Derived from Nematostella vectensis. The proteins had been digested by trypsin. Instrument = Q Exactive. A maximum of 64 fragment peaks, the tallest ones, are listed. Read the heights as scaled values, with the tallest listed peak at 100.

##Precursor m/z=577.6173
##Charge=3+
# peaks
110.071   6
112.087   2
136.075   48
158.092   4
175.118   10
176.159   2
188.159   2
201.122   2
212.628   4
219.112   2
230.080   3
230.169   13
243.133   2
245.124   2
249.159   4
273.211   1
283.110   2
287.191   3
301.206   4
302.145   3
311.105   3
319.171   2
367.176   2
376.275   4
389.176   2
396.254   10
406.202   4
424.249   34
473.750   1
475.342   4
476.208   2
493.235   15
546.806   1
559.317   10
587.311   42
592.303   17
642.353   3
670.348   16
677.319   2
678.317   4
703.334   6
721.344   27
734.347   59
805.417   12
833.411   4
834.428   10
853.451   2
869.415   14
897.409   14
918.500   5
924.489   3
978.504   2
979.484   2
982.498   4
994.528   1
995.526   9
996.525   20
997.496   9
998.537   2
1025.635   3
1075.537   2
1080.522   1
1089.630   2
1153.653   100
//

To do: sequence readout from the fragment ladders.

Precursor at m/z 577.6173 and 3+, hence neutral mass 1729.830 Da.

Stepping through the y ions from the C-terminus, beginning from water plus a proton (19.018):
y1 175.118: +156.100 = R
y3 319.171: +144.053 = a gap (could be G + S, in either order)
y4 406.202: +87.031 = S
y5 493.235: +87.033 = S
y6 592.303: +99.068 = V
y7 721.344: +129.041 = E
y8 834.428: +113.084 = L/I
y9 997.496: +163.068 = Y
Between the last y ion and the whole peptide (MH+): 733.34 = unidentified residues

The b ions, taken from the N-terminus, build up from a proton (1.007):
b1 287.191: +286.184 = G with the terminal +229.16
b2 424.249: +137.058 = H
b3 587.311: +163.062 = Y
b4 734.347: +147.036 = M(+15.99)
b5 897.409: +163.062 = Y

Sequence with mass gaps: (tmt)-GHYM(ox)YLEVSS[144.053 Da]R. Mass does not tell L from I, so L stands for either.

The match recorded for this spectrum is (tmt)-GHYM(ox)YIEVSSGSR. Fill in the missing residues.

The gap of 144.053 is GS, calculated 144.053.
Total: 1729.830 Da calculated, 1729.830 Da from the precursor.

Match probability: 99%
Fragment annotation:
ion	m/z
imm. H	110.071
imm. R-NH3	112.087
imm. Y	136.075
y1-NH3	158.092
y1	175.118
b2 2+	212.628
tag ion	230.169
internal IE	243.133
y2-NH3	245.124
internal YM(ox)-CO	283.110
b1	287.191
y3-NH3	302.145
internal YM(ox)	311.105
y3	319.171
y4-NH3	389.176
a2	396.254
y4	406.202
b2	424.249
y5-NH3	476.208
y5	493.235
a3	559.317
b3	587.311
y6	592.303
b4-CH4SO	670.348
y7-H2O	703.334
y7	721.344
b4	734.347
b5-CH4SO	833.411
y8	834.428
a5	869.415
b5	897.409
y9-H2O	979.484
y9	997.496
b7-CH4SO	1075.537
y10-CH4SO	1080.522